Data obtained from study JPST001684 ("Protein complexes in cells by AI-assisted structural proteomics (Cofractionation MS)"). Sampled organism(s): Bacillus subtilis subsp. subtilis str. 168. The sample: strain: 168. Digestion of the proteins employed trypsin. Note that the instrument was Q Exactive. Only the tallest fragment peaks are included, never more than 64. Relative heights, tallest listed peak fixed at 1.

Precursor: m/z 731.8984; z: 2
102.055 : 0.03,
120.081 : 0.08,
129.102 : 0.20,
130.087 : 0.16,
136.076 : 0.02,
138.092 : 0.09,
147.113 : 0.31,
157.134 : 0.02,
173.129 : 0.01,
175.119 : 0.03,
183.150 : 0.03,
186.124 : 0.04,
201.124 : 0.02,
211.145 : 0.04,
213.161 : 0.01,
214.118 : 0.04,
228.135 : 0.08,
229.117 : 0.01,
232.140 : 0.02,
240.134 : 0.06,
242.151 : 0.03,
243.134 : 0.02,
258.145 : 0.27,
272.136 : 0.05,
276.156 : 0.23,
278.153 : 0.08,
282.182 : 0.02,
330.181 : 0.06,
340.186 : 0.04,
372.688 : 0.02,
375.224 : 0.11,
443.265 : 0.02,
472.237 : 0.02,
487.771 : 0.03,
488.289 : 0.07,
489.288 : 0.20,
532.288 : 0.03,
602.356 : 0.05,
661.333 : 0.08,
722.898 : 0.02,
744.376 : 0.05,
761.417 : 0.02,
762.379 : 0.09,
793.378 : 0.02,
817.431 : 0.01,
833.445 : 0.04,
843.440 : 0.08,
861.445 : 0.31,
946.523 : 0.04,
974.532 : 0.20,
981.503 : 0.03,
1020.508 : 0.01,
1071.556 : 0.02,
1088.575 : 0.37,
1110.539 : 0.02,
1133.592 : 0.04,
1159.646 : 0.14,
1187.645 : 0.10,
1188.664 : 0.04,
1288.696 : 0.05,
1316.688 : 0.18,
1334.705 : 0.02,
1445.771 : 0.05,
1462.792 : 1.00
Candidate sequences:
1. RDLFETVLNVEK (99%)
Modifications: none
Elemental formula: C65H107N17O21
Calculated monoisotopic mass: 1461.7827 Da
Precursor mass error: -0.3 ppm
Matched peaks: 1462.792: precursor | 1088.575: b9 | 147.113: y1 | 861.445: b7 | 258.145: y2-H2O | 276.156: y2 | 129.102: y1-H2O | 974.532: b8 | 1316.688: b11 | 130.087: y1-NH3 | 1159.646: a10 | 375.224: y3 | 1187.645: b10 | 762.379: b6 | 120.081: immonium F | 228.135: int. LN | 661.333: b5 | 843.440: b7-H2O | 602.356: y5 | 1288.696: a11 | 744.376: b6-H2O | 272.136: b2 | 186.124: int. NV-CO | 214.118: int. NV | 487.771: b8 2+ | 102.055: immonium E | 532.288: b4 | 201.124: int. TV | 1071.556: b9-NH3 | 472.237: y4-NH3 | 372.688: b6-H2O 2+ | 722.898: precursor-H2O 2+ | 213.161: int. VL | 173.129: int. TV-CO | 229.117: int. DL